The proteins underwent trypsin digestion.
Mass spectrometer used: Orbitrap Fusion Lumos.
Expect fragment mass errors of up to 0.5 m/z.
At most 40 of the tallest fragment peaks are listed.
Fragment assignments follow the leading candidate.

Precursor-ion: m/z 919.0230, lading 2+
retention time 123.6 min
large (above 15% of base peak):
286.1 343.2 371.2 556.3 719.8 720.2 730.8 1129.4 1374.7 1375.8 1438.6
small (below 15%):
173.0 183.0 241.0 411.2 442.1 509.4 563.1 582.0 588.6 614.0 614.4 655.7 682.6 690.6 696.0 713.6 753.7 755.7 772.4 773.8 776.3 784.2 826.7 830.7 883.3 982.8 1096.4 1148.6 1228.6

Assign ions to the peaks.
{"173.0": "b2", "286.1": "b3", "343.2": "y3", "371.2": "a4", "442.1": "y4", "556.3": "y5", "690.6": "b7-18", "719.8": "y13^2", "776.3": "y14^2", "784.2": "y7", "883.3": "y8", "1129.4": "y10", "1228.6": "y11", "1438.6": "y13"}

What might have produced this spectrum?
TALIPLVM[Oxidation]VVNNNVPAR (confident)

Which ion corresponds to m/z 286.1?
The ion at m/z 286.1 is b3, corresponding to the first 3 residues (TAL), charge 1+.

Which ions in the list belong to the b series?
b2 and b3.